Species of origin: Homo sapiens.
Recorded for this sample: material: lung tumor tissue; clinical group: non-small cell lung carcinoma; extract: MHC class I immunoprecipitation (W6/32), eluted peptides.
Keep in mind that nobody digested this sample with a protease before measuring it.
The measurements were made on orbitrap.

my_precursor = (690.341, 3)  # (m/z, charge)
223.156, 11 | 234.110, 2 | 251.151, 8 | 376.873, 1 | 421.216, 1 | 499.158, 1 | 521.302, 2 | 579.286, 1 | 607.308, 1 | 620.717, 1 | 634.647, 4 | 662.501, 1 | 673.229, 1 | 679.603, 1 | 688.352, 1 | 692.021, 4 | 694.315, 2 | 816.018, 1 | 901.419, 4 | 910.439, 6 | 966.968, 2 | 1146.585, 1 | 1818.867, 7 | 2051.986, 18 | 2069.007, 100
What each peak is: 234.110 y2, 607.308 y6, 1146.585 y11, 688.352 y13++, 1818.867 y17, 251.151 b2, 579.286 b5, 694.315 b6, 901.419 y17-NH3++, 223.156 a2, 2069.007 precursor
Proposed sequence: HLDNVDQTGPKAWKGSTTN 0.90
Modified residues: none; Chemical formula: C88H137N27O31; Bonds covered: 6 of 18; Protein match: Ribosomal RNA-processing protein 8 (RRP8, O43159); Organism: Homo sapiens; Neutral mass: 2068.001 Da; Order not fixed by the main ion series: H1-L2, D3-V5, Q7-T8, G9-W13, K14-T17, T18-N19